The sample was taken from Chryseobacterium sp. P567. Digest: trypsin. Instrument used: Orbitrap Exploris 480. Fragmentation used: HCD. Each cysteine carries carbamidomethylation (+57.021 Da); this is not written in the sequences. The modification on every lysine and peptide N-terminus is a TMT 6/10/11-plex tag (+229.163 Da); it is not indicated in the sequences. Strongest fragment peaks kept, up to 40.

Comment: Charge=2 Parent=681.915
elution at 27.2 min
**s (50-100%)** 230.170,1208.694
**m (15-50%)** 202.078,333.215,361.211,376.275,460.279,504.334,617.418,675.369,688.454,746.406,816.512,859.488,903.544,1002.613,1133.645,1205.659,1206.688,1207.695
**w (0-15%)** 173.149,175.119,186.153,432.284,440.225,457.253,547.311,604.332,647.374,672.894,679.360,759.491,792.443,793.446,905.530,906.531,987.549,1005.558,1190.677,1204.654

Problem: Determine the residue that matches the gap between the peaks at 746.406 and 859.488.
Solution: The interval measures 113.082 and matches leucine or isoleucine (L/I), residue mass 113.084.

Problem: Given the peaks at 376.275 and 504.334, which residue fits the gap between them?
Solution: The difference is 128.059, which corresponds to glutamine (Q), residue mass 128.059.

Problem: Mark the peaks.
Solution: y1 at 376.275; y2 at 504.334; y3 at 617.418; y4 at 688.454; y5 at 759.491; y6 at 816.512; y7 at 903.544; y8 at 1002.613; b1 at 361.211; b2 at 460.279; b3 at 547.311; b4 at 604.332; b5 at 675.369; b6 at 746.406; b7 at 859.488; b8 at 987.549; a1 at 333.215; a2 at 432.284; a5 at 647.374; whole tag at 230.170

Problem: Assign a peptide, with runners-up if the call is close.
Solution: {"MVSGAALQK": "very strong, 99%"}

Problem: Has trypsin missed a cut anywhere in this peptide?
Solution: None were missed.

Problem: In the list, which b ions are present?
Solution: b1, b2, b3, b4, b5, b6, b7 and b8.

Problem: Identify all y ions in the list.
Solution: y1, y2, y3, y4, y5, y6, y7 and y8.

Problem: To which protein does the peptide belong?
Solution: Acyl-CoA dehydrogenase (AOB46_11040, A0A0N1KSR3, Chryseobacterium indologenes), residues 474 to 482; it is shared, with other genes numbering 5.